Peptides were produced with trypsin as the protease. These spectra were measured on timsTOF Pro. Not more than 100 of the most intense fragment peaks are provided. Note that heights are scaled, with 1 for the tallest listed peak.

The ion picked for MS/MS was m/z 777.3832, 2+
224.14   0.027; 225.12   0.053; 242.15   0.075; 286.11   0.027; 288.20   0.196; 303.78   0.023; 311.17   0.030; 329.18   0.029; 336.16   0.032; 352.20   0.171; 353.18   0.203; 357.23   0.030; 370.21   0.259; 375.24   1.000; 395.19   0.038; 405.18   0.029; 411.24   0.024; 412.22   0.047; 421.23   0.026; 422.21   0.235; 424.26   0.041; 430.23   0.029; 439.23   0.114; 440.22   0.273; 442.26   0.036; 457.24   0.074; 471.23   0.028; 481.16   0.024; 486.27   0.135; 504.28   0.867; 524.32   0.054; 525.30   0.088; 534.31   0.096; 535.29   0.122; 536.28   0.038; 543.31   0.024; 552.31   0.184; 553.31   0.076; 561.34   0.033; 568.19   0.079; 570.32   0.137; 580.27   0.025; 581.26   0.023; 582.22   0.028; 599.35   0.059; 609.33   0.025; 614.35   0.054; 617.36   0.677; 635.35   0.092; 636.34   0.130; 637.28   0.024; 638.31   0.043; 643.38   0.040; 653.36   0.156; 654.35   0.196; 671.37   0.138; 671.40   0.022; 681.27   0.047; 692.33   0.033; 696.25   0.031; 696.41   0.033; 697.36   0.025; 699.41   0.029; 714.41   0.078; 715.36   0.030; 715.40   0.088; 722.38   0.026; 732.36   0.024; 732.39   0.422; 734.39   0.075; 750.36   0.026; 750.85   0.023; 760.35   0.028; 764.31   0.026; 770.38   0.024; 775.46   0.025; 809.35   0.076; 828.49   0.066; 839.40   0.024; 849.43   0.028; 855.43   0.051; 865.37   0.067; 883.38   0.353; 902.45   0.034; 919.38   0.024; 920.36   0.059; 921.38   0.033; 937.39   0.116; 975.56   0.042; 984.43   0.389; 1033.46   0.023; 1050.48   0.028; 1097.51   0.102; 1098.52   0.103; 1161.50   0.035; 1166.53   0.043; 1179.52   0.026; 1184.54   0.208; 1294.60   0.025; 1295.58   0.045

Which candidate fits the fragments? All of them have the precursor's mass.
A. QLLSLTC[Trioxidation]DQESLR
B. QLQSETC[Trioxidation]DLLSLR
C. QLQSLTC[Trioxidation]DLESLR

QLQSLTC[Trioxidation]DLESLR, choice C. A count of matched b and y ions gives 7 for A, 8 for B and 17 for C.

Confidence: strong, 90%
Fragment matches:
- 224.14: b2-H2O
- 225.12: b2-NH3
- 242.15: b2
- 288.20: y2
- 311.17: LQS-H2O internal
- 329.18: LQS internal
- 352.20: b3-H2O
- 353.18: b3-NH3
- 357.23: y3-H2O
- 370.21: b3
- 375.24: y3
- 430.23: QSLT internal
- 439.23: b4-H2O
- 440.22: b4-NH3
- 442.26: LQSL internal
- 457.24: b4
- 481.16: LTC[Trioxidation]D internal
- 486.27: y4-H2O
- 504.28: y4
- 552.31: b5-H2O
- 570.32: b5
- 599.35: y5-H2O
- 617.36: y5
- 643.38: a6
- 653.36: b6-H2O
- 671.37: b6
- 715.36: y6-NH3
- 732.39: y6
- 865.37: y7-H2O
- 883.38: y7
- 919.38: b8-H2O
- 920.36: b8-NH3
- 937.39: b8
- 984.43: y8
- 1033.46: b9-NH3
- 1050.48: b9
- 1097.51: y9
- 1098.52: y9 isotope
- 1161.50: b10-H2O
- 1166.53: y10-H2O
- 1179.52: b10
- 1184.54: y10
- 1294.60: y11-H2O
- 1295.58: y11-NH3